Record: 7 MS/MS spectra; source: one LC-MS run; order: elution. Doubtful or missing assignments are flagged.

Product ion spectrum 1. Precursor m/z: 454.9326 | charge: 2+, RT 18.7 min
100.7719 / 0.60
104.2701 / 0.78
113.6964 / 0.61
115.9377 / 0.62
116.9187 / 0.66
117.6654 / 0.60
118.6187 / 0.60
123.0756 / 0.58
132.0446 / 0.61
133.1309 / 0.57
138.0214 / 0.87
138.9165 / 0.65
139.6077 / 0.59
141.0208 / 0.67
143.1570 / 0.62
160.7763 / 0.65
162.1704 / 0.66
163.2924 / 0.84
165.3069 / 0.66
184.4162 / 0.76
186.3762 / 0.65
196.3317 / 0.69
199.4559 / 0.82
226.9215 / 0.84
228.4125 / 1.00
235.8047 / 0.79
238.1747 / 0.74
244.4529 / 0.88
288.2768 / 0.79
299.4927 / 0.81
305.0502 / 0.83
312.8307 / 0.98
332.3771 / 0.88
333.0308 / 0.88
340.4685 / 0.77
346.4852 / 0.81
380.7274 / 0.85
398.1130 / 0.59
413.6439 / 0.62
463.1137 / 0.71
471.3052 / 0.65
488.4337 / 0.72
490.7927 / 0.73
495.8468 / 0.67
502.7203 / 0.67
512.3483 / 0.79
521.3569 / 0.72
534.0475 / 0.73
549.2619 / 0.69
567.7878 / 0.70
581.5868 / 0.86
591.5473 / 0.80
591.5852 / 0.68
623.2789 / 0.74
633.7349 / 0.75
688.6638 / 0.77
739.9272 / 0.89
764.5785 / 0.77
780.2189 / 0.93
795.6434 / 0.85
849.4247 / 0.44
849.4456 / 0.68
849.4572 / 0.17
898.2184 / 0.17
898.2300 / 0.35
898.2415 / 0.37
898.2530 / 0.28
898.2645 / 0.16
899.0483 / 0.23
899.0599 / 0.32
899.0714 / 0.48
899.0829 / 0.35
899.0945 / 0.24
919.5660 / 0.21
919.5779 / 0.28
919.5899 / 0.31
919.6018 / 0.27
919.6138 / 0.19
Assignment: no peptide assigned

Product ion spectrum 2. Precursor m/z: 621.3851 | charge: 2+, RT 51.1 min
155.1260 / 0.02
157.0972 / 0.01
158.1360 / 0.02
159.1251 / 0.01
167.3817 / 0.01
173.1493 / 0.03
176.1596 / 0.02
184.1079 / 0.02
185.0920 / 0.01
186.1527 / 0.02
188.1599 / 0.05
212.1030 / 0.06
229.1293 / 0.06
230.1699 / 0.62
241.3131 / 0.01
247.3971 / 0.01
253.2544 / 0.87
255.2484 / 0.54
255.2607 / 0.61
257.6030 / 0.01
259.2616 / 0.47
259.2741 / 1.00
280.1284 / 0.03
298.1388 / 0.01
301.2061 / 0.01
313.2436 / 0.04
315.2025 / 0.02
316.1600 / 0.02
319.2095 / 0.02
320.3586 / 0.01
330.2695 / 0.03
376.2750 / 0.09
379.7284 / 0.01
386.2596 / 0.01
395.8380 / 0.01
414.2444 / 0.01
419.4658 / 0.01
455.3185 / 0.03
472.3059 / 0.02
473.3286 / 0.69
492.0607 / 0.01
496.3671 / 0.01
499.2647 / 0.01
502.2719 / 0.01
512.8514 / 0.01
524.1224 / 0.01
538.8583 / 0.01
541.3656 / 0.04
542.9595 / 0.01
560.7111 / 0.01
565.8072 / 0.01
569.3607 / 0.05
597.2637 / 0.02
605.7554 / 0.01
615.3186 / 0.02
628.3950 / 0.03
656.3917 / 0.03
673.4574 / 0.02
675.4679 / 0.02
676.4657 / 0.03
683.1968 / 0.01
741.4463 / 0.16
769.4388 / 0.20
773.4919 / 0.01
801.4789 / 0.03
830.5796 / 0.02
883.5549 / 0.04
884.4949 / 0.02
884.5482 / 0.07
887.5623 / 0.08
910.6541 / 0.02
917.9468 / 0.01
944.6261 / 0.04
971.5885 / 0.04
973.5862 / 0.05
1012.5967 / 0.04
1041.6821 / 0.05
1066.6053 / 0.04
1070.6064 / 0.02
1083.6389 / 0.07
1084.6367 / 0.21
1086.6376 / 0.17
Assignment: (+42.01)-ASPNK(+229.16)PK(+229.16)
Conf.: likely
What each peak is: 376.2750 y1+, 473.3286 y2+, 830.5796 y3+, 944.6261 y4+, 1041.6821 y5+, 298.1388 b3+, 769.4388 b5+, 455.3185 y2-H2O+, 280.1284 b3-H2O+, 741.4463 a5+, 230.1699 tag ion

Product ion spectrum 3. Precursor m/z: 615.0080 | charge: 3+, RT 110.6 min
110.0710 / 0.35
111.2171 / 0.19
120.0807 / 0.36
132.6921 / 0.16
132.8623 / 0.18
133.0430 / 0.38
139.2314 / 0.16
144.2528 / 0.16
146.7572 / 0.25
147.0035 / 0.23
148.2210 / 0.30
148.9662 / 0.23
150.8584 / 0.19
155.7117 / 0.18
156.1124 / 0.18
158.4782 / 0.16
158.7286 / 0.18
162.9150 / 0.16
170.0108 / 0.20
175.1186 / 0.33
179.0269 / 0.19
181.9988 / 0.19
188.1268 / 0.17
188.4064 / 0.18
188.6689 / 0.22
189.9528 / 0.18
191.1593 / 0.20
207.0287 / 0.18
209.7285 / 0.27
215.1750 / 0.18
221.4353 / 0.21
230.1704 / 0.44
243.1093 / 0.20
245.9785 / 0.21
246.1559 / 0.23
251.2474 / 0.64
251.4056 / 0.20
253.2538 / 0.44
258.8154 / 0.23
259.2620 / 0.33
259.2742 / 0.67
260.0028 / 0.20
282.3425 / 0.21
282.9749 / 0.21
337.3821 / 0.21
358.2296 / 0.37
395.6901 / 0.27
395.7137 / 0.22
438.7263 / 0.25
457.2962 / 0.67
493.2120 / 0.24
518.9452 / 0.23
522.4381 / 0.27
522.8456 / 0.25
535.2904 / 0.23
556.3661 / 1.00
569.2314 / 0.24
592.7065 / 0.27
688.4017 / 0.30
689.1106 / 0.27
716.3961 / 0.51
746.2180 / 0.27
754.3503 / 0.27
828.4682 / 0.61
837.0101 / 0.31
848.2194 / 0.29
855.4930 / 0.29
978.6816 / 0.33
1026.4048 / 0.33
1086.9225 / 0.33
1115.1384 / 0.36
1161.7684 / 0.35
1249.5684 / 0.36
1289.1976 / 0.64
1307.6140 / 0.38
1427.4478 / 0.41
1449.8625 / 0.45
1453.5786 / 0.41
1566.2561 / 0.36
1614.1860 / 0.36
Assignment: (+229.16)-QVVC(+57.02)IGEGAGANIVAR
Conf.: probable
What each peak is: 175.1186 y1+, 246.1559 y2+, 828.4682 y9+, 358.2296 b1+, 457.2962 b2+, 556.3661 b3+, 716.3961 b4+, 688.4017 a4+, 133.0430 Imm-C(cam), 230.1704 tag ion

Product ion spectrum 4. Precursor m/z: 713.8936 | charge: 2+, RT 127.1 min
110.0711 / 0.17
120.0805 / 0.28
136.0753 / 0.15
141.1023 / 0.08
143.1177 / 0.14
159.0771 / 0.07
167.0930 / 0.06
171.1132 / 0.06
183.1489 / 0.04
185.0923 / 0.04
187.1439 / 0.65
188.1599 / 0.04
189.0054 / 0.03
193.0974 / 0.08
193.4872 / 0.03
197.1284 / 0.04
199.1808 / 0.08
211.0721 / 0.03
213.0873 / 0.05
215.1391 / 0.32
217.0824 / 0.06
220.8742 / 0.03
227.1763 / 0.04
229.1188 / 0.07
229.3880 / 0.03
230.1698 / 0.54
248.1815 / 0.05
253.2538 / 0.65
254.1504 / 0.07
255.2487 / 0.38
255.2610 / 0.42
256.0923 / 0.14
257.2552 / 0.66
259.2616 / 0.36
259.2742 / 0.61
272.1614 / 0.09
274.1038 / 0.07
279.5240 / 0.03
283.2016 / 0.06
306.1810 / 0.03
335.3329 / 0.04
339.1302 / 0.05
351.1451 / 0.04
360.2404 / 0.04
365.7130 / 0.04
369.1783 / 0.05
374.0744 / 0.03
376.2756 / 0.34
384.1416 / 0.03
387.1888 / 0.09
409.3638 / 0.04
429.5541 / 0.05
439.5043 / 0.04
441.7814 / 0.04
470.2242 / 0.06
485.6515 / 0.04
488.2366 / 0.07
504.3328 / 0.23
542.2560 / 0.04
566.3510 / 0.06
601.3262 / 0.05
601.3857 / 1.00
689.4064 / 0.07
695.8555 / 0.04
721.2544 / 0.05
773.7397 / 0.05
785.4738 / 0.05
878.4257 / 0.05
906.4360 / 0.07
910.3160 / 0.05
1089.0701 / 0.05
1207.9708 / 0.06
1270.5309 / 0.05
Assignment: no reliable match

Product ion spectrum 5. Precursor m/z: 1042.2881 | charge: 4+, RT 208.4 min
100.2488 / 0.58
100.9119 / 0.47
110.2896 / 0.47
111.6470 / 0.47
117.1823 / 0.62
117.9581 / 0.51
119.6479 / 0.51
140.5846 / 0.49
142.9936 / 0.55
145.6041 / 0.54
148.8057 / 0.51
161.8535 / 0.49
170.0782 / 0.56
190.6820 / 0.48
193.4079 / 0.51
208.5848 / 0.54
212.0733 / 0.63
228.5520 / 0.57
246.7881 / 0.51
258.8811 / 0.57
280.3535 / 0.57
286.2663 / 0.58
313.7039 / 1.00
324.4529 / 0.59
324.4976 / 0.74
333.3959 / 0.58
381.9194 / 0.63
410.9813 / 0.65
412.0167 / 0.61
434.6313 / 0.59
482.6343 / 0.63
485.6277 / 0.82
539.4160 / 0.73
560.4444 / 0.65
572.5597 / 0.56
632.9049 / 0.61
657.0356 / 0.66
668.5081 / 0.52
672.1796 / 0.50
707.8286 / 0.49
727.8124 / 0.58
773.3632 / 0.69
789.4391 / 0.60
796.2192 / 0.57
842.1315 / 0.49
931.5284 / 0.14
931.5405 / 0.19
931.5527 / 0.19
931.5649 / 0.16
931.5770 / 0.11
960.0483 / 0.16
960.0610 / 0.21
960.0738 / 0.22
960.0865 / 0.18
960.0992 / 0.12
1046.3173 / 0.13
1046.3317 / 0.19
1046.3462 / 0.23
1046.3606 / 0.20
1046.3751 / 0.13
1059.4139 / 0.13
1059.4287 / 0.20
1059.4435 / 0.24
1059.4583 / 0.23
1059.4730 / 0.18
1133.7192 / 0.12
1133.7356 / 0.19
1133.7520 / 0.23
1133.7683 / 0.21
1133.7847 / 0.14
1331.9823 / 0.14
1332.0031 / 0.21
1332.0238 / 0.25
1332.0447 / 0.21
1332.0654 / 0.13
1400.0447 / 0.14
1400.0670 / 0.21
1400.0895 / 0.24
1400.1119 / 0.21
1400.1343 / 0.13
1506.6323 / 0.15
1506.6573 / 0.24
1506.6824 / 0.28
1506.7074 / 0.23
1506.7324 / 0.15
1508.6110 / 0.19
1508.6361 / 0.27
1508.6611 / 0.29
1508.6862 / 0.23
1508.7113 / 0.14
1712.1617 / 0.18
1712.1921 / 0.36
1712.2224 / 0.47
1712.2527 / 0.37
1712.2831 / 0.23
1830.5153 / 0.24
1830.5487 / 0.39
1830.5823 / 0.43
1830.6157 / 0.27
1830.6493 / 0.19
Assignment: no peptide assigned

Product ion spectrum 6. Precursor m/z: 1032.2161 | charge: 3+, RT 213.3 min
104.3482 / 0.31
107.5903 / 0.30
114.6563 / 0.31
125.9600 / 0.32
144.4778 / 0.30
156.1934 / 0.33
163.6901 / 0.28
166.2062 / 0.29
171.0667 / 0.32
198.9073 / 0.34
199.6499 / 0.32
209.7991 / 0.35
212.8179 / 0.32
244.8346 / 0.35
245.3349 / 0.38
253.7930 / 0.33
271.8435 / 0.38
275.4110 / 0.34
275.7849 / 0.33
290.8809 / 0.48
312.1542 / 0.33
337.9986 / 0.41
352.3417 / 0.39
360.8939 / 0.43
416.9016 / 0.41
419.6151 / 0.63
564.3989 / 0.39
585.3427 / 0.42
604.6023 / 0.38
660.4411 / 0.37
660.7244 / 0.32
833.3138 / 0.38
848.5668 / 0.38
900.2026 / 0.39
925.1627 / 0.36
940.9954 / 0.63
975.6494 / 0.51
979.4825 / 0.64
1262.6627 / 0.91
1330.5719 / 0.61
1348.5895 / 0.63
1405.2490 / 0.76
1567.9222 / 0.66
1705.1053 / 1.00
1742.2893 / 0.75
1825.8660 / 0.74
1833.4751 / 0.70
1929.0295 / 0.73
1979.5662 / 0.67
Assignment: unassigned

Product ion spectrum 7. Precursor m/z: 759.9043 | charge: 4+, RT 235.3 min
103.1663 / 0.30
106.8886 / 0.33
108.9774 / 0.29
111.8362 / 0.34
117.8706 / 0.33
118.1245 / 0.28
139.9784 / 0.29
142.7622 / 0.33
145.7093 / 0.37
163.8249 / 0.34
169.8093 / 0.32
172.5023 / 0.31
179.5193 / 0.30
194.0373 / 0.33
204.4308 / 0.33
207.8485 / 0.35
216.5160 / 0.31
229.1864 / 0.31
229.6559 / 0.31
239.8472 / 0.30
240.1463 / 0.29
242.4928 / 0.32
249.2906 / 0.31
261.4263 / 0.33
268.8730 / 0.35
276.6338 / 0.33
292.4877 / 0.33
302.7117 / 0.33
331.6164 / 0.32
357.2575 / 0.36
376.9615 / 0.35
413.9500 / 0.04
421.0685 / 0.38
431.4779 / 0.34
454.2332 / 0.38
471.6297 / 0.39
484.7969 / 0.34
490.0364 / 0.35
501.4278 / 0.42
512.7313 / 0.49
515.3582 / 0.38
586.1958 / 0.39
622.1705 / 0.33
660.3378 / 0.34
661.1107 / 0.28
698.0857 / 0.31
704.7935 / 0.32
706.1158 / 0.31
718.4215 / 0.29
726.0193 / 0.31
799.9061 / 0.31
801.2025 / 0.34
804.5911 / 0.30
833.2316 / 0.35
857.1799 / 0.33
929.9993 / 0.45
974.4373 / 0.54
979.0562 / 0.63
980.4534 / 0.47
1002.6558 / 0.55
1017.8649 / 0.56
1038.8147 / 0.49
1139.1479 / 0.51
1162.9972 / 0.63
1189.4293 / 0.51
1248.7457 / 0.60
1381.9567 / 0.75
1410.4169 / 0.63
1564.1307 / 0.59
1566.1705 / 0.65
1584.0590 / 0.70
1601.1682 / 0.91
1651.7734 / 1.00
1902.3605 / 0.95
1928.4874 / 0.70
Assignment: not identified

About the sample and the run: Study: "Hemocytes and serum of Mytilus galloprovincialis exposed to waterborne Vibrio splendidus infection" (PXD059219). The sample is from Mytilus galloprovincialis. Recorded for this sample: run type: fraction series; material: hemocytes; tmt mix: 5 control and 5 Vibrio splendidus infected pools; fraction: high pH fraction 5. The protease here was trypsin. Acquired on LTQ Orbitrap Elite.